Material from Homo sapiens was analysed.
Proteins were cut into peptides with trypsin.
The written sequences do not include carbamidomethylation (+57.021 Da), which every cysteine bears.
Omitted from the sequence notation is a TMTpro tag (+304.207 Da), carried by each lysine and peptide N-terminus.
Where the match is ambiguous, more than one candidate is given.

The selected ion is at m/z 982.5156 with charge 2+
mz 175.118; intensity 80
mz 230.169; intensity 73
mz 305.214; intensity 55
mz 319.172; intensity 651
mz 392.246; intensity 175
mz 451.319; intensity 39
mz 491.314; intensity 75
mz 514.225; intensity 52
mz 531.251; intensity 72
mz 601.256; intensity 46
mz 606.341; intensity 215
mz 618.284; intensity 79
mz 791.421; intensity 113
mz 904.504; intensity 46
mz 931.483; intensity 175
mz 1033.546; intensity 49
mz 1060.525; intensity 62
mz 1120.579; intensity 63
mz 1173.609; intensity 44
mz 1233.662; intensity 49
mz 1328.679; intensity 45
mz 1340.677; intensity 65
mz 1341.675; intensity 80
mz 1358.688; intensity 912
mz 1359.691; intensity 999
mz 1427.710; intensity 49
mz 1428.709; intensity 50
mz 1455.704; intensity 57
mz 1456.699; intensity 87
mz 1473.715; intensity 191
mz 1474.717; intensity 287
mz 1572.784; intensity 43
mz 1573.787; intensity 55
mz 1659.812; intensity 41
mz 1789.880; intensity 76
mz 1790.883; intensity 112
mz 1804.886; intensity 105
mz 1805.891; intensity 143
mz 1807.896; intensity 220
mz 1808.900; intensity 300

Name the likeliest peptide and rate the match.
SVN(+0.98)GQIESLISPDGSR, probability 99%

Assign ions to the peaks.
175.12 = y1, 305.21 = tag ion, 319.17 = y3, 392.25 = b1, 491.31 = b2, 514.23 = y5-NH3, 531.25 = y5, 601.26 = y6-NH3, 606.34 = b3, 618.28 = y6, 791.42 = b5, 904.50 = b6, 931.48 = y9, 1033.55 = b7, 1060.53 = y10, 1120.58 = b8, 1173.61 = y11, 1233.66 = b9, 1340.68 = y13-H2O, 1341.68 = y13-H2O iso1, 1358.69 = y13, 1359.69 = y13 iso1, 1455.70 = y14-H2O, 1456.70 = y14-NH3, 1473.72 = y14, 1474.72 = y14 iso1, 1572.78 = y15, 1573.79 = y15 iso1

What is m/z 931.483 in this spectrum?
m/z 931.483 is identified as y9, representing the last 9 residues (SLISPDGSR), charge 1+.

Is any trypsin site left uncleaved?
Missed sites: 0.